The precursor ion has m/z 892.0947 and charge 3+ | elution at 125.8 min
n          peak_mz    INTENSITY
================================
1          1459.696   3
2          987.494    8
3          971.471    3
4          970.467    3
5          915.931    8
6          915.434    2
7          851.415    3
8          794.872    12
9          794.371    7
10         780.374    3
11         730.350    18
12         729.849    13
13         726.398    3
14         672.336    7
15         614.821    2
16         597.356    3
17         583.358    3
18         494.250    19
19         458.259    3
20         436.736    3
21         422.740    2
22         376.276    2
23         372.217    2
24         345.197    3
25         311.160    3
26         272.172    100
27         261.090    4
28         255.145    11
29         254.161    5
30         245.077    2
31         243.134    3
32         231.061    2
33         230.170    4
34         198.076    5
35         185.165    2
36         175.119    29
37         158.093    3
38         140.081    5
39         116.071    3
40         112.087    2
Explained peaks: 272.17 y2; 175.12 y1; 494.25 b6++; 730.35 b10++ isotope; 729.85 b10++; 794.87 b11++ isotope; 255.15 y2-NH3; 987.49 b6; 794.37 b11++; 672.34 b9++; 254.16 y2-H2O; 230.17 whole tag; 261.09 EM internal; 345.20 b1; 971.47 b6-NH3 isotope; 970.47 b6-NH3; 243.13 LE internal; 726.40 b4-NH3; 597.36 b3-NH3; 158.09 y1-NH3; 436.74 b5++; 614.82 b8++; 245.08 ED internal; 112.09 imm(R-NH3); 231.06 DD internal; 915.43 b13++; 372.22 b4++
Assignment: (+229.16)-DRLEEDLQDDEIEMLVDDPR (confidence 99%)
Mass error: -0.7 ppm | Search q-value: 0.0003 | Protein's organism: Homo sapiens | Order taken from the database: R2-E4, L7-Q8, I12-E13, M14-D18

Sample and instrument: Source species: Homo sapiens. Digested with trypsin. Acquisition instrument: Q Exactive.